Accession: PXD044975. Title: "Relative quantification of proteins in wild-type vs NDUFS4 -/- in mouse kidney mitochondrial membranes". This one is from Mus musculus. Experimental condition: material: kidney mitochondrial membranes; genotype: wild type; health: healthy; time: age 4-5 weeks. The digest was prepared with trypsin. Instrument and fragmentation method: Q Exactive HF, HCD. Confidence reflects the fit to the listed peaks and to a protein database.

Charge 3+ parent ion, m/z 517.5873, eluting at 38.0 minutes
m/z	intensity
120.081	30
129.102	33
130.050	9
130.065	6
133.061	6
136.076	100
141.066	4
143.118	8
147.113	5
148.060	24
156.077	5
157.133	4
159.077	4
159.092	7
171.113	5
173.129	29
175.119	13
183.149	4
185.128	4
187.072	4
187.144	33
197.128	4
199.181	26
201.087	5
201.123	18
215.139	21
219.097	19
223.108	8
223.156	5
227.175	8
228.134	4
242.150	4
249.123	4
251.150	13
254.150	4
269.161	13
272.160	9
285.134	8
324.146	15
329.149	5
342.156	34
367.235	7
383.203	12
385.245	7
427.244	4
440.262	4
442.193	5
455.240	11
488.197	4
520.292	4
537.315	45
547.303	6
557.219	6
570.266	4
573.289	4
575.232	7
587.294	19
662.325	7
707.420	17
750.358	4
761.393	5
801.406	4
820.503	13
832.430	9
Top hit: LLKEDDSYGFHLN
Posterior probability: 0.70
Peak assignments: y1 (133.06), y3 (383.20), y5 (587.29), y6 (750.36), b2 (227.18), b7 (801.41), y2-H2O (228.13), y5-NH3 (570.27), a2 (199.18), int(GFH) (342.16), int(GFHL) (455.24), int(KEDD) (488.20), F immonium (120.08), Y immonium (136.08)